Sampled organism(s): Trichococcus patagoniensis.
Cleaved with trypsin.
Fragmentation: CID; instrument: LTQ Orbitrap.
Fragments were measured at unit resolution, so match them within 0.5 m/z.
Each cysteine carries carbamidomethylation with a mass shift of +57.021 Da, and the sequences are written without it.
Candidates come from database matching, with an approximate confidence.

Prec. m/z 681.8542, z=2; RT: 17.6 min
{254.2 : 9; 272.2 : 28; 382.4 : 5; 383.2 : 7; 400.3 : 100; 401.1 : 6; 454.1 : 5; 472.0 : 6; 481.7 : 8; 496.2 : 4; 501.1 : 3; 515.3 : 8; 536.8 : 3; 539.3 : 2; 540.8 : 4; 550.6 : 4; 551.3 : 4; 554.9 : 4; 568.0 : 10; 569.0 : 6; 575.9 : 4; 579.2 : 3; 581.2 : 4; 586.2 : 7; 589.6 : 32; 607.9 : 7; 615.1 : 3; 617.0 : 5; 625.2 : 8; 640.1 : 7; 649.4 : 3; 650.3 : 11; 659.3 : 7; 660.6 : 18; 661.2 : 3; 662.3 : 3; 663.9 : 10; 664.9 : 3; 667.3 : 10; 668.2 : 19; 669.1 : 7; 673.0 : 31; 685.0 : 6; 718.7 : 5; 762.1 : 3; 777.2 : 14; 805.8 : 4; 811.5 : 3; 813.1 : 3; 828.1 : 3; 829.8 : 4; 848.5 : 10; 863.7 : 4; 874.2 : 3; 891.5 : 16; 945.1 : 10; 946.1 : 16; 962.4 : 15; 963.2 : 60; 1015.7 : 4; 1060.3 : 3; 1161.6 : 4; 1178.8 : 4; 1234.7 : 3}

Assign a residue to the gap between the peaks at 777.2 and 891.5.
The peaks are 114.3 apart, matching asparagine (N) with residue mass 114.0.

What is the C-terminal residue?
Lysine, K.

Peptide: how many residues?
Length: 12 residues.

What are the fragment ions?
400.3: y3
454.1: b5-H2O
481.7: y8++
515.3: y4
539.3: y9++
586.2: b6
589.6: y10++
661.2: y5-NH3
667.3: b7-H2O
668.2: b7-NH3
669.1: b7-NH3 13C
673.0: prec-H2O++
777.2: y6
848.5: b8
891.5: y7
962.4: y8
963.2: b9
1161.6: y10-NH3

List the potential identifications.
LATDANVYDPRK (99%)

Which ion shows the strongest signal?
m/z: 400.3 | Ion: y3 | Description: the last 3 residues (PRK), charge 1+

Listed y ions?
y3, y4, y6, y7, y8, y9 and y10.

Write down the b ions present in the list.
b6, b8 and b9.